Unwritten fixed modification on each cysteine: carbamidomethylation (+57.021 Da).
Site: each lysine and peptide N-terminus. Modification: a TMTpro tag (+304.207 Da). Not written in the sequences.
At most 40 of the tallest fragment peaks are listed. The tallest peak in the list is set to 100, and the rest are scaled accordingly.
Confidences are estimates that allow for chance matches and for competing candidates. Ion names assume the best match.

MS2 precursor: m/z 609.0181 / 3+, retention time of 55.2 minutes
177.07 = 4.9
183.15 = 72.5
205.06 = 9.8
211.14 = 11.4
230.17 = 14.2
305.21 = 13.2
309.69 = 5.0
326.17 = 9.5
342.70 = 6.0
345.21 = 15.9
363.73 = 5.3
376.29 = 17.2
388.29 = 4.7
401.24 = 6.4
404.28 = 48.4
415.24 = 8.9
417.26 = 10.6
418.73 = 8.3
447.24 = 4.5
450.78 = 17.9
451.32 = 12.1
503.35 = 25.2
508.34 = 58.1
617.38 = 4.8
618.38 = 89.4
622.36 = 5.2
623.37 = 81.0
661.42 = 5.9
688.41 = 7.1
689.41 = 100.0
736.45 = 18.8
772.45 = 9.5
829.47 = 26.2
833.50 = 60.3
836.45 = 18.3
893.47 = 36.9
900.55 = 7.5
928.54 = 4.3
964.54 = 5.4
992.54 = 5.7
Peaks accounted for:
177.07 → internal M(+15.99)G-CO
183.15 → internal PI-CO
205.06 → internal M(+15.99)G
211.14 → internal PI
305.21 → cleaved tag
326.17 → internal PID
376.29 → a1
404.28 → b1
417.26 → y5++
451.32 → y1
503.35 → b2
508.34 → y2
618.38 → b3
623.37 → y3
661.42 → a4
689.41 → b4
736.45 → y4
772.45 → b5-CH4SO
829.47 → b6-CH4SO
833.50 → y5
836.45 → b5
893.47 → b6
928.54 → b7-CH4SO
964.54 → a7
992.54 → b7
Best candidate: VVDAM(+15.99)GVPIDGK [0.99]
Modifications: oxidation on M5; Molecular formula: C68[13C]14H139N15[15N]4O24S; Precursor error: +0.7 ppm; Explained intensity: 86%; Backbone bonds with an ion: 11 of 11; Neutral mass: 1824.032 Da; Residues the ladder does not order: none

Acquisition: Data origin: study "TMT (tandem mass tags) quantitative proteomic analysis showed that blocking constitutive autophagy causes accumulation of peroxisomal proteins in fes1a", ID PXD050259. The sample was taken from Arabidopsis thaliana. Sample conditions: material: seedlings; medium: MS solid medium. Protease: trypsin. The instrument in this experiment was Q Exactive HF; ions were fragmented by HCD.